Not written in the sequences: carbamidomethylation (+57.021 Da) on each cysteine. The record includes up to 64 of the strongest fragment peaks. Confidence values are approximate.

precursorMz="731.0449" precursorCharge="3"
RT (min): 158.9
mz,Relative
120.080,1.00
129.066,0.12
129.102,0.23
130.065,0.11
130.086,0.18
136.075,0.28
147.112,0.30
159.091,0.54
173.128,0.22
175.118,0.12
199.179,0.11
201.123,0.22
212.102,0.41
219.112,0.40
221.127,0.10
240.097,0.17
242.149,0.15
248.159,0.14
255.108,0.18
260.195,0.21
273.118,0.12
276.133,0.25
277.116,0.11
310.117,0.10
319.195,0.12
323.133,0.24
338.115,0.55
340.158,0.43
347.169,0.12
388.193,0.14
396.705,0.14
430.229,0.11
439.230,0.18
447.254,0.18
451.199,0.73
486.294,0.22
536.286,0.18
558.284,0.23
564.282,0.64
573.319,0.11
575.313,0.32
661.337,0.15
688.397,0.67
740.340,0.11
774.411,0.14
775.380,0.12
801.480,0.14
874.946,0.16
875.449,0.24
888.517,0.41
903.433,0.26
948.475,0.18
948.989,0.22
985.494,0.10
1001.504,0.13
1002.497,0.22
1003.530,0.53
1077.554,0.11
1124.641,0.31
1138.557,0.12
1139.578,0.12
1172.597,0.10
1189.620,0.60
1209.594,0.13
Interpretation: (+43.01)-YMLLPNQVWDSIIQQATK
Conf.: very high, 99%
Mods: carbamylation on the N-terminus
Elemental formula: C99H155N25O29S
Calculated mass: 2190.1143 Da
Precursor error: -0.7 ppm
Protein match: Exportin-1 (XPO1, O14980)
Position in protein: 657-674
Fragment assignments:
b3: 451.20
y6: 688.40
b4: 564.28
y10: 1189.62
b2: 338.12
W immonium: 159.09
y9: 1003.53
internal PNQ: 340.16
internal PN: 212.10
y8: 888.52
y5: 575.31
y1: 147.11
Y immonium: 136.08
b7: 903.43
y1-18: 129.10
y5-17: 558.28
b8: 1002.50
internal SI: 201.12
internal SI-28: 173.13
y4: 447.25
a4: 536.29
y1-17: 130.09
internal PNQV: 439.23
b5: 661.34
internal IQ: 242.15
y2: 248.16
y7: 801.48
b6: 775.38
y3: 319.20
y4-17: 430.23
a2: 310.12
y10-17: 1172.60

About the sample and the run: The material is from Homo sapiens. Experimental condition: run type: fraction series; strain: HEK293; material: cells; dose: 1 mg peptide; fraction: 03. The protein sample was treated with trypsin for digestion. The data were collected using HCD fragmentation.